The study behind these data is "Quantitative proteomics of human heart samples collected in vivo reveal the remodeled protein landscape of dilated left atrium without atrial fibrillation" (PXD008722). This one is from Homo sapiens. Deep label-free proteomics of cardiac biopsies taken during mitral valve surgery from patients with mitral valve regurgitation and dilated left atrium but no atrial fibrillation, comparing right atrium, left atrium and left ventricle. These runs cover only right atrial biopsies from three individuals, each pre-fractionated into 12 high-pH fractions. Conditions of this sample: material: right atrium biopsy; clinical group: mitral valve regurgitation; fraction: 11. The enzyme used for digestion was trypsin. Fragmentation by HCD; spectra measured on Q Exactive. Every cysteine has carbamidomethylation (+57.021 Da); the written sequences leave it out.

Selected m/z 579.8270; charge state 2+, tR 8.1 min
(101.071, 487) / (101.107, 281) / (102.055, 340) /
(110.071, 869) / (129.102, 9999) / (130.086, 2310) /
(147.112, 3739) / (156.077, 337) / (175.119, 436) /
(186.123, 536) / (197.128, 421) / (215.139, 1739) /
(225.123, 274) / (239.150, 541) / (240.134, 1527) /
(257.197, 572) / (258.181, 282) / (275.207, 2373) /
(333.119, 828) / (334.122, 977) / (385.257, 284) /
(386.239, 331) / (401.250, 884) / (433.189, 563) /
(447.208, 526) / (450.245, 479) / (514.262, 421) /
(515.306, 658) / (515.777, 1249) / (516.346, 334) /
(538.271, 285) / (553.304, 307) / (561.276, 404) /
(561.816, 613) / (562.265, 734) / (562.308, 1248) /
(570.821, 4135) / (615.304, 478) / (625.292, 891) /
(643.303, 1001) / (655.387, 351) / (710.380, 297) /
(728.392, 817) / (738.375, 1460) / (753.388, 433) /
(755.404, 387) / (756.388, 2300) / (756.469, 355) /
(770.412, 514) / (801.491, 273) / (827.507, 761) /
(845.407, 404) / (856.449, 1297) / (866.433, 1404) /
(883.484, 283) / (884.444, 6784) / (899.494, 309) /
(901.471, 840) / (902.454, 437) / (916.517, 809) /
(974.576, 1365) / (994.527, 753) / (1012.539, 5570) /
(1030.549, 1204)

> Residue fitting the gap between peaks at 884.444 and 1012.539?
The residue matching the gap of 128.095 is lysine (K), residue mass 128.095.

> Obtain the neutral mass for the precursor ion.
The expression (m/z − 1.00728) × 2 evaluates to 1157.639 Da.

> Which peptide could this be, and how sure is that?
1) EIDRELQKK (prob. 99%)

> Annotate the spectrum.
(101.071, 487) imm. Q / (101.107, 281) imm. K / (102.055, 340) a1 /
(110.071, 869) n/a / (129.102, 9999) y1-H2O / (130.086, 2310) y1-NH3 /
(147.112, 3739) y1 / (156.077, 337) n/a / (175.119, 436) n/a /
(186.123, 536) n/a / (197.128, 421) n/a / (215.139, 1739) a2 /
(225.123, 274) b2-H2O / (239.150, 541) n/a / (240.134, 1527) n/a /
(257.197, 572) y2-H2O / (258.181, 282) y2-NH3 / (275.207, 2373) y2 /
(333.119, 828) n/a / (334.122, 977) n/a / (385.257, 284) y3-H2O /
(386.239, 331) y3-NH3 / (401.250, 884) y6++ / (433.189, 563) n/a /
(447.208, 526) n/a / (450.245, 479) y7-NH3++ / (514.262, 421) b4 /
(515.306, 658) y8++ / (515.777, 1249) n/a / (516.346, 334) y4 /
(538.271, 285) n/a / (553.304, 307) n/a / (561.276, 404) n/a /
(561.816, 613) n/a / (562.265, 734) n/a / (562.308, 1248) n/a /
(570.821, 4135) prec-H2O++ / (615.304, 478) a5 / (625.292, 891) b5-H2O /
(643.303, 1001) b5 / (655.387, 351) n/a / (710.380, 297) n/a /
(728.392, 817) a6 / (738.375, 1460) b6-H2O / (753.388, 433) n/a /
(755.404, 387) n/a / (756.388, 2300) b6 / (756.469, 355) n/a /
(770.412, 514) n/a / (801.491, 273) y6 / (827.507, 761) n/a /
(845.407, 404) n/a / (856.449, 1297) a7 / (866.433, 1404) b7-H2O /
(883.484, 283) n/a / (884.444, 6784) b7 / (899.494, 309) y7-NH3 /
(901.471, 840) n/a / (902.454, 437) n/a / (916.517, 809) y7 /
(974.576, 1365) n/a / (994.527, 753) b8-H2O / (1012.539, 5570) b8 /
(1030.549, 1204) n/a

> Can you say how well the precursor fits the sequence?
We calculate m/z 579.8275, so the error is -0.9 ppm.